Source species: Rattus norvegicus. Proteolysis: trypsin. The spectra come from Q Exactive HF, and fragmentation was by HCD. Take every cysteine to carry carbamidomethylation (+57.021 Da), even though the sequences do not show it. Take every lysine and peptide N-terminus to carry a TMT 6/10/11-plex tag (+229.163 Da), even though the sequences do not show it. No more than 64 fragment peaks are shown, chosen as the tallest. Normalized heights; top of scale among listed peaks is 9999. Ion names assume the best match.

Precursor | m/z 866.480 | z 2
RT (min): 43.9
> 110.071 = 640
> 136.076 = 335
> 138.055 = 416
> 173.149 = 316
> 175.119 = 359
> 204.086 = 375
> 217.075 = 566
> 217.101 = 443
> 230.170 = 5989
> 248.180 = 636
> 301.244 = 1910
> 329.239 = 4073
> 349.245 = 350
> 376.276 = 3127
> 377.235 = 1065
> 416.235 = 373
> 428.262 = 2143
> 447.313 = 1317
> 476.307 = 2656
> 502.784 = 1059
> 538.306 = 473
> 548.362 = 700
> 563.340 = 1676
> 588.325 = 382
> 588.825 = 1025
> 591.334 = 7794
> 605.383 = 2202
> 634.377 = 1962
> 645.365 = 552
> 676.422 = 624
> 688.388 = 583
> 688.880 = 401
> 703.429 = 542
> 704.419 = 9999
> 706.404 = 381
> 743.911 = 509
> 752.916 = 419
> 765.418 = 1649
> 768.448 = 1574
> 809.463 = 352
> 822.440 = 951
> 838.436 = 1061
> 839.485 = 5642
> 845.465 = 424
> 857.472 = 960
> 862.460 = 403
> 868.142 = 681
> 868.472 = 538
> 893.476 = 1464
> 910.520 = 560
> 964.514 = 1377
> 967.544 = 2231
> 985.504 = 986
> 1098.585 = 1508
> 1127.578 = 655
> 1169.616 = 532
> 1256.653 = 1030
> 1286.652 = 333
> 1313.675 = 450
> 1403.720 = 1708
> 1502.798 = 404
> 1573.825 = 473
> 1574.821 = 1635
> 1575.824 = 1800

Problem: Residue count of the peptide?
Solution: It contains 13 residues.

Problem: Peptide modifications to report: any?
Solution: No.

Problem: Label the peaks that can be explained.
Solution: 376.276 y1 +K | 447.313 y2 +A | 548.362 y3 +T | 605.383 y4 +G | 768.448 y5 +Y | 839.485 y6 +A | 910.520 y7 +A | 967.544 y8 +G | 1098.585 y9 +M | 1169.616 y10 +A | 1256.653 y11 +S | 1403.720 y12 +F | 329.239 b1 +V | 476.307 b2 +F | 563.340 b3 +S | 634.377 b4 +A | 765.418 b5 +M | 822.440 b6 +G | 893.476 b7 +A | 964.514 b8 +A | 1127.578 b9 +Y | 301.244 a1 | 857.472 parent-H2O++ | 136.076 imm(Y) | 230.170 cleaved tag

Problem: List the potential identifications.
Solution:
- VFSAMGAAYGTAK - almost certain

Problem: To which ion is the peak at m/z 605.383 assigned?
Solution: The ion y4 gives the peak at m/z 605.383; it corresponds to the last 4 residues (GTAK), charge 1+.